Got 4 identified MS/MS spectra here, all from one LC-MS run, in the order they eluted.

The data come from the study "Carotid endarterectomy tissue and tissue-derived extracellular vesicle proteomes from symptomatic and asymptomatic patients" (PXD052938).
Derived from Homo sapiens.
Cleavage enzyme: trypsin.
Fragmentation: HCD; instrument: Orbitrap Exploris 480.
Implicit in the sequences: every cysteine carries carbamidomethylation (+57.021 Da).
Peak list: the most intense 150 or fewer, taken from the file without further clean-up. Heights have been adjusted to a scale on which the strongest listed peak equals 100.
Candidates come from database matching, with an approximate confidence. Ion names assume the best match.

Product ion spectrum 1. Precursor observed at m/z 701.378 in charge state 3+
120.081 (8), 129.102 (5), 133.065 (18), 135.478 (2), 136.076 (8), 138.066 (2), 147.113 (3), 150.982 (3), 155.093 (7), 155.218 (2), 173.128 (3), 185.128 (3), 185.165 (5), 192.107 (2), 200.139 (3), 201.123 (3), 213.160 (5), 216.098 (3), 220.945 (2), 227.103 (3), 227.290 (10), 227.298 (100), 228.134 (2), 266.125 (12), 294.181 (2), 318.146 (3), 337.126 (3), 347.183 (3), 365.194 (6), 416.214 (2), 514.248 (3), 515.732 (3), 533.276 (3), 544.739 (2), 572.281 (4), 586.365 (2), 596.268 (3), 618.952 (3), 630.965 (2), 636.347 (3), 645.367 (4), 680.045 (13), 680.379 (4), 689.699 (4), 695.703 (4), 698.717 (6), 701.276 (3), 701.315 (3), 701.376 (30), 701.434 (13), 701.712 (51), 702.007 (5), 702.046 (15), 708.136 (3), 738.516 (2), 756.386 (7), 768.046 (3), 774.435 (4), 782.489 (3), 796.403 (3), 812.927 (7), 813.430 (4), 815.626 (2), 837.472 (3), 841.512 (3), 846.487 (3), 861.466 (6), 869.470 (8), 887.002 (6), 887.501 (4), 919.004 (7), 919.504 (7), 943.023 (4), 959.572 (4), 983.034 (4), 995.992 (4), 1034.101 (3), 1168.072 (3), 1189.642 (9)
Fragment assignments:
  266.125 b2
  347.183 b3-H2O
  365.194 b3
  572.281 b10²⁺
  586.365 y5
  680.045 p-CH4SO³⁺
  680.379 p-CH4SO³⁺ 13C
  695.703 p-NH3³⁺
  701.376 p³⁺
  701.712 p³⁺ 13C
  702.046 p³⁺ 13C2
  756.386 y13²⁺
  782.489 y7-CH4SO
  812.927 y14²⁺
  813.430 y14²⁺ 13C
  837.472 y15-CH4SO²⁺
  846.487 y7
  869.470 y15²⁺
  887.002 y16-CH4SO²⁺
  887.501 y16-CH4SO²⁺ 13C
  919.004 y16²⁺
  919.504 y16²⁺ 13C
  959.572 y8
  983.034 y17²⁺
Best hit: HQVIIGDENHLM(+15.99)LIINAR (high)

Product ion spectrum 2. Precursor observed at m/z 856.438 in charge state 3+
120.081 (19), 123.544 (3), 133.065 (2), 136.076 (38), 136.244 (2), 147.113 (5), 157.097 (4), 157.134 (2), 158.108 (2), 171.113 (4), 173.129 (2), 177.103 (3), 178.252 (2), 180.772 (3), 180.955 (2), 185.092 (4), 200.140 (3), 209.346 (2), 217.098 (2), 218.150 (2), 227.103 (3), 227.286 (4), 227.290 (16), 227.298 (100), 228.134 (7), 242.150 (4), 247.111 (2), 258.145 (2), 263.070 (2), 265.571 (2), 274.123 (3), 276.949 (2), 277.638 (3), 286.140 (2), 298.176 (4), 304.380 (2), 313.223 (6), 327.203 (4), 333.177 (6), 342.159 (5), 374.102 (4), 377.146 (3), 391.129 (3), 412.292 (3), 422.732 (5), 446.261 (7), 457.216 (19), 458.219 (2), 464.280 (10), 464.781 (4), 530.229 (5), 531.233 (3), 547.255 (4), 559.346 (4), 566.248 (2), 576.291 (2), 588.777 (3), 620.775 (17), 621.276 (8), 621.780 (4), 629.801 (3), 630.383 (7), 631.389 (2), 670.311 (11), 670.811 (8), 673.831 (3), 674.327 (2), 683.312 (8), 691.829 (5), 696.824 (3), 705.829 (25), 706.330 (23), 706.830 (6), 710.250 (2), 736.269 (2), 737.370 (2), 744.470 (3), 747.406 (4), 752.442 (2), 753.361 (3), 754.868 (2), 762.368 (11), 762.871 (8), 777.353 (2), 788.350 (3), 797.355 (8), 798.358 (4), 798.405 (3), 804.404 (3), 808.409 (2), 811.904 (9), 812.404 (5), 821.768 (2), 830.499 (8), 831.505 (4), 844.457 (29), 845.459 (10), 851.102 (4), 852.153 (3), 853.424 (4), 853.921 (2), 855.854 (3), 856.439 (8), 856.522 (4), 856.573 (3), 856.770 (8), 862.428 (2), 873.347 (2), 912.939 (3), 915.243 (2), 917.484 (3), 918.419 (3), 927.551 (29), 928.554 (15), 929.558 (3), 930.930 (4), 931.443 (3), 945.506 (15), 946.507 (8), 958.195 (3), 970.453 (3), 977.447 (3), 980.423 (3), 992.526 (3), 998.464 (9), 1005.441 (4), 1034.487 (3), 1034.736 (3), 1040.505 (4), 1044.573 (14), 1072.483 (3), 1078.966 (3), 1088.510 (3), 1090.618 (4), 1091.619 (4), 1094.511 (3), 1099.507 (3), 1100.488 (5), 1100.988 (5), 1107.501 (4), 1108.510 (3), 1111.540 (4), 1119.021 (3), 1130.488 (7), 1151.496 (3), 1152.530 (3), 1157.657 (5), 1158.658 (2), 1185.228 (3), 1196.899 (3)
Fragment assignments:
  120.081 immonium F
  147.113 y1
  200.140 y2-H2O
  218.150 y2
  258.145 a3
  286.140 b3
  298.176 internal VTP
  333.177 y3
  342.159 internal GHF
  422.732 y8²⁺
  547.255 b10²⁺
  620.775 b11²⁺
  621.276 b11²⁺ 13C
  621.780 b11²⁺ 13C2
  670.311 b12²⁺
  670.811 b12²⁺ 13C
  696.824 b13-H2O²⁺
  705.829 b13²⁺
  706.330 b13²⁺ 13C
  706.830 b13²⁺ 13C2
  747.406 y7
  753.361 b14-H2O²⁺
  762.368 b14²⁺
  762.871 b14²⁺ 13C
  811.904 b15²⁺
  812.404 b15²⁺ 13C
  844.457 y8
  845.459 y8 13C
  853.424 b16-H2O²⁺
  853.921 b16-H2O²⁺ 13C
  856.439 p³⁺
  856.770 p³⁺ 13C
  862.428 b16²⁺
  945.506 y9
  946.507 y9 13C
  980.423 b9
  992.526 y18-NH3²⁺
  1044.573 y10
  1157.657 y11
  1158.658 y11 13C
Best hit: GDLSGHFEHLM(+15.99)VALVTPPAVFDAK (high)

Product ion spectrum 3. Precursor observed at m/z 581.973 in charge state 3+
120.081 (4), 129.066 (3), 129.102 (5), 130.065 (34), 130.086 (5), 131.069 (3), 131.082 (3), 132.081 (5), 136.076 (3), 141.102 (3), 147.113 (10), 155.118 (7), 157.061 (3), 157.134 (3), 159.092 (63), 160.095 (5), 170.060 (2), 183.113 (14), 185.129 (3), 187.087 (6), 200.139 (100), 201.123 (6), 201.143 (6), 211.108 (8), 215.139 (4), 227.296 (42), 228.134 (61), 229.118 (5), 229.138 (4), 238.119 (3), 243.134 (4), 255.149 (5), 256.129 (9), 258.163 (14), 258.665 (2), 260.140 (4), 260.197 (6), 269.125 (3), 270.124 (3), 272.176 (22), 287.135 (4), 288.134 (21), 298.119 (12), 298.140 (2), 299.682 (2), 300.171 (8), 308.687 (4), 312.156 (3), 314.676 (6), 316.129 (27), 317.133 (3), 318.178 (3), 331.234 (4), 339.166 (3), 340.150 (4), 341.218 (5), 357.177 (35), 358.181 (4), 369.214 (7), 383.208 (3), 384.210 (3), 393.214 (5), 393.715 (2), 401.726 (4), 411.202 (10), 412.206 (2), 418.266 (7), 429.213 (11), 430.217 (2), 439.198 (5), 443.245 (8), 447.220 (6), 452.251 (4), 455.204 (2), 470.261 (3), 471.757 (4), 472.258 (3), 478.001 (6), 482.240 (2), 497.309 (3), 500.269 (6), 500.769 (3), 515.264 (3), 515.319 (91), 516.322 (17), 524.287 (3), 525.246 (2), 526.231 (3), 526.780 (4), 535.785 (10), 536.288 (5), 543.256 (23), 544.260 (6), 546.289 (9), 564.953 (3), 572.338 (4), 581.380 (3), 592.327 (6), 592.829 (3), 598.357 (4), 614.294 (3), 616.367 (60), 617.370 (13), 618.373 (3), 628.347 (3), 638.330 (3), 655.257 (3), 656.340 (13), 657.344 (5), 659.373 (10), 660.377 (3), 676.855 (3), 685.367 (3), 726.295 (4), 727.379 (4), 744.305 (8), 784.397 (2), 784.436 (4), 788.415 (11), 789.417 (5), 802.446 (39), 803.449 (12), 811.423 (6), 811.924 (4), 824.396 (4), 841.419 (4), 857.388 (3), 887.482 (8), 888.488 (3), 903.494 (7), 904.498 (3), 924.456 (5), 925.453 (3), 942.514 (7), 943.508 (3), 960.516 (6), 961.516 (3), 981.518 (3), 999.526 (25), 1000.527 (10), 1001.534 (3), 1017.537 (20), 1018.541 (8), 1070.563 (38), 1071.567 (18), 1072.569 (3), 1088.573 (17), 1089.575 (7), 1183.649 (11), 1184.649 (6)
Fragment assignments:
  129.066 internal AG
  129.102 y1-H2O
  130.086 y1-NH3
  147.113 y1
  157.134 internal IA-CO
  159.092 immonium W
  160.095 immonium W 13C
  185.129 internal IA
  200.139 a2
  201.123 y4-NH3²⁺
  201.143 a2 13C
  211.108 b2-NH3
  215.139 internal LE-CO
  228.134 b2
  229.138 b2 13C
  238.119 internal PSA-H2O
  243.134 internal LE
  256.129 internal PSA
  258.163 y5²⁺
  258.665 y5²⁺ 13C
  260.140 internal TW-CO
  260.197 y2
  270.124 internal TW-H2O
  287.135 internal AGGT
  288.134 internal TW
  298.119 internal EW-H2O
  299.682 y6-H2O²⁺
  300.171 y6-NH3²⁺
  308.687 y6²⁺
  316.129 internal EW
  317.133 internal EW 13C
  331.234 y3
  339.166 b3-H2O
  340.150 b3-NH3
  357.177 b3
  358.181 b3 13C
  369.214 internal PSAL
  393.214 y7-NH3²⁺
  393.715 y7-NH3²⁺ 13C
  401.726 y7²⁺
  411.202 internal LEW-H2O
  412.206 internal LEW-H2O 13C
  418.266 y4
  429.213 internal LEW
  430.217 internal LEW 13C
  443.245 y8-H2O²⁺
  452.251 y8²⁺
  471.757 y9-H2O²⁺
  472.258 y9-H2O²⁺ 13C
  497.309 y5-H2O
  500.269 y10-H2O²⁺
  500.769 y10-H2O²⁺ 13C
  515.264 a4
  515.319 y5
  516.322 y5 13C
  525.246 b4-H2O
  526.231 b4-NH3
  535.785 y11-H2O²⁺
  536.288 y11-H2O²⁺ 13C
  543.256 b4
  544.260 b4 13C
  592.327 y12-H2O²⁺
  592.829 y12-H2O²⁺ 13C
  598.357 y6-H2O
  616.367 y6
  617.370 y6 13C
  618.373 y6 13C2
  628.347 a5
  638.330 b5-H2O
  656.340 b5
  657.344 b5 13C
  685.367 y13-H2O²⁺
  727.379 b6
  784.397 b7
  784.436 y7-H2O
  802.446 y7
  803.449 y7 13C
  824.396 b8-NH3
  841.419 b8
  903.494 y8
  904.498 y8 13C
  924.456 b9-H2O
  925.453 b9-H2O 13C
  942.514 y9-H2O
  960.516 y9
  961.516 y9 13C
  999.526 y10-H2O
  1000.527 y10-H2O 13C
  1001.534 y10-H2O 13C2
  1017.537 y10
  1018.541 y10 13C
  1070.563 y11-H2O
  1071.567 y11-H2O 13C
  1072.569 y11-H2O 13C2
  1088.573 y11
  1089.575 y11 13C
  1183.649 y12-H2O
  1184.649 y12-H2O 13C
Best hit: NLEWIAGGTWTPSALK (very high)
Likely interfering peptide: EEVGEEAIVELVENGK (3+), giving y3 318.178, y4 447.220, y5 546.289, y6 659.373, b7 744.305, y7 788.415, b8 857.388, y8 887.482

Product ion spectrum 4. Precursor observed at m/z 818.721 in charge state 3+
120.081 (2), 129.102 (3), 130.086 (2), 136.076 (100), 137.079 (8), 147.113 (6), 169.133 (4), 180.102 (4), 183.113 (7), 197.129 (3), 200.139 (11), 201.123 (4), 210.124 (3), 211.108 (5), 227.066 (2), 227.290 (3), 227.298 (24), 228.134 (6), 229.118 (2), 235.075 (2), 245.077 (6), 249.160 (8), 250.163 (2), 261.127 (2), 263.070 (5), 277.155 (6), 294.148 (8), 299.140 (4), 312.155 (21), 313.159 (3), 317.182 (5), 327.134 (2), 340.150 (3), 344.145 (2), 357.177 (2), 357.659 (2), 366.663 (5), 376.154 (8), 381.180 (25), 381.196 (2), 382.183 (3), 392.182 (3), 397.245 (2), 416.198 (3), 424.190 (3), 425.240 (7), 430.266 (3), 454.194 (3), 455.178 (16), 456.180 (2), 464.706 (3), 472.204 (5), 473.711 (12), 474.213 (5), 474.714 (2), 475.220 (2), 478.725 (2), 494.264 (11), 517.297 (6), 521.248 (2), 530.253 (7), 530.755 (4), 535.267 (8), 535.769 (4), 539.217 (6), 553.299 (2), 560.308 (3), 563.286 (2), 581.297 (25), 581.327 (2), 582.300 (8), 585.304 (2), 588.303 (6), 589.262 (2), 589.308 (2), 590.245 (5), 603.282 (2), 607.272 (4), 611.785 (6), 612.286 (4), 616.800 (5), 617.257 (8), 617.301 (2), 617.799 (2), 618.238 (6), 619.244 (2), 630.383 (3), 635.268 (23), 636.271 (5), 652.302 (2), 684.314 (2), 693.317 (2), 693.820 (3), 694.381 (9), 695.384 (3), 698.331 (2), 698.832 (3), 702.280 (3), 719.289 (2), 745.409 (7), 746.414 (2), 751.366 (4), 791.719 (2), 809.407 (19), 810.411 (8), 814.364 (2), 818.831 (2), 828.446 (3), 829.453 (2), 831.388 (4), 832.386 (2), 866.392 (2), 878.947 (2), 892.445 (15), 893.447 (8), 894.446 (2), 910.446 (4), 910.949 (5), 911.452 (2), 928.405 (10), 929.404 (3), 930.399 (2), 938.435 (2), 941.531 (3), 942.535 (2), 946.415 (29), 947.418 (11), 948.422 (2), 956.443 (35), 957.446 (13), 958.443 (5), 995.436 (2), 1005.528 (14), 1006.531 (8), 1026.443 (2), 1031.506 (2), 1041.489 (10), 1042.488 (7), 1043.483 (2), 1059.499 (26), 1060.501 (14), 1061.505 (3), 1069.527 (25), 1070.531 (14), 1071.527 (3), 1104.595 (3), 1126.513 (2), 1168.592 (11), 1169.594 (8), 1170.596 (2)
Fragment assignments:
  129.102 y1-H2O
  130.086 y1-NH3
  136.076 immonium Y
  137.079 immonium Y 13C
  147.113 y1
  169.133 internal PV-CO
  183.113 internal LS-H2O
  197.129 internal PV
  200.139 a2
  201.123 internal LS
  210.124 b2-H2O
  211.108 b2-NH3
  227.066 internal ED-H2O
  228.134 b2
  229.118 internal VE
  235.075 internal SM(+15.99)
  245.077 internal ED
  249.160 internal LY-CO
  250.163 internal LY-CO 13C
  261.127 internal LM(+15.99)
  263.070 internal M(+15.99)D
  277.155 internal LY
  294.148 y2
  299.140 internal YY-CO
  312.155 internal PVD
  313.159 internal PVD 13C
  317.182 y3-CH4SO
  327.134 internal YY
  340.150 b3-NH3
  344.145 internal VED
  357.177 b3
  376.154 internal LM(+15.99)D
  381.180 y3
  382.183 y3 13C
  392.182 internal DLY
  424.190 internal YLM(+15.99)
  425.240 internal PVDL
  430.266 y4-CH4SO
  454.194 b4-H2O
  455.178 b4-NH3
  456.180 b4-NH3 13C
  472.204 b4
  475.220 internal DYPV
  478.725 y8²⁺
  494.264 y4
  517.297 y5-CH4SO
  535.267 y9²⁺
  535.769 y9²⁺ 13C
  539.217 internal YLM(+15.99)D
  553.299 internal LYYL
  563.286 y5-H2O
  581.297 y5
  582.300 y5 13C
  588.303 internal PVDLY
  589.308 internal PVDLY 13C
  607.272 a5
  616.800 y10²⁺
  617.257 b5-H2O
  617.301 y10²⁺ 13C
  617.799 y10²⁺ 13C2
  618.238 b5-NH3
  619.244 b5-NH3 13C
  630.383 y6-CH4SO
  635.268 b5
  636.271 b5 13C
  694.381 y6
  695.384 y6 13C
  698.331 y11²⁺
  698.832 y11²⁺ 13C
  745.409 y7-CH4SO
  746.414 y7-CH4SO 13C
  751.366 internal PVDLYY
  809.407 y7
  810.411 y7 13C
  814.364 b7-NH3
  831.388 b7
  832.386 b7 13C
  892.445 y8-CH4SO
  893.447 y8-CH4SO 13C
  894.446 y8-CH4SO 13C2
  910.446 y15²⁺
  910.949 y15²⁺ 13C
  911.452 y15²⁺ 13C2
  928.405 b8-H2O
  929.404 b8-H2O 13C
  930.399 b8-H2O 13C2
  938.435 y8-H2O
  946.415 b8
  947.418 b8 13C
  948.422 b8 13C2
  956.443 y8
  957.446 y8 13C
  958.443 y8 13C2
  1005.528 y9-CH4SO
  1006.531 y9-CH4SO 13C
  1031.506 a9
  1041.489 b9-H2O
  1042.488 b9-H2O 13C
  1043.483 b9-H2O 13C2
  1059.499 b9
  1060.501 b9 13C
  1061.505 b9 13C2
  1069.527 y9
  1070.531 y9 13C
  1071.527 y9 13C2
  1168.592 y10-CH4SO
  1169.594 y10-CH4SO 13C
  1170.596 y10-CH4SO 13C2
Best hit: QVEDYPVDLYYLM(+15.99)DLSLSM(+15.99)K (very high)